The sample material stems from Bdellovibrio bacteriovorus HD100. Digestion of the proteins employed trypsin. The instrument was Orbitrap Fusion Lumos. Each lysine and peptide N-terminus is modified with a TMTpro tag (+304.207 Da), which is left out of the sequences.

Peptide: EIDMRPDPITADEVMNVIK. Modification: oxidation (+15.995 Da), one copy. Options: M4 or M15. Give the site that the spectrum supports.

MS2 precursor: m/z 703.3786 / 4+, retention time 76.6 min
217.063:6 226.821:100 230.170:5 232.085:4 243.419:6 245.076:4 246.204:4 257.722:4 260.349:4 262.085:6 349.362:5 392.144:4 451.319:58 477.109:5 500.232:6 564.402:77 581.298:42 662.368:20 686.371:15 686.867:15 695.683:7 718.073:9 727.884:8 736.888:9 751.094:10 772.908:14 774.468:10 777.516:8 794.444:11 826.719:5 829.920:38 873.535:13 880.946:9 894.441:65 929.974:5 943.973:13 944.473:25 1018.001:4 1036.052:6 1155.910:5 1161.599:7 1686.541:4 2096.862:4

Judged by b(7)^2 at 581.298, b(12)^2 at 829.920 and b(13)^2 at 894.441, the fit is to M15 and not to M4. The modification lies on M15, hence EIDMRPDPITADEVM[Oxidation]NVIK.

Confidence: 0.99
What each peak is:
internal DE	245.076
internal M[Oxidation]N	262.085
y(1)	451.319
y(2)	564.402
b(7)^2	581.298
b(3)	662.368
b(9)^2	686.371
b(9)^2+i	686.867
b(10)-H2O^2	727.884
b(10)^2	736.888
y(4)	777.516
b(12)^2	829.920
b(13)^2	894.441
b(14)^2	943.973
b(14)^2+i	944.473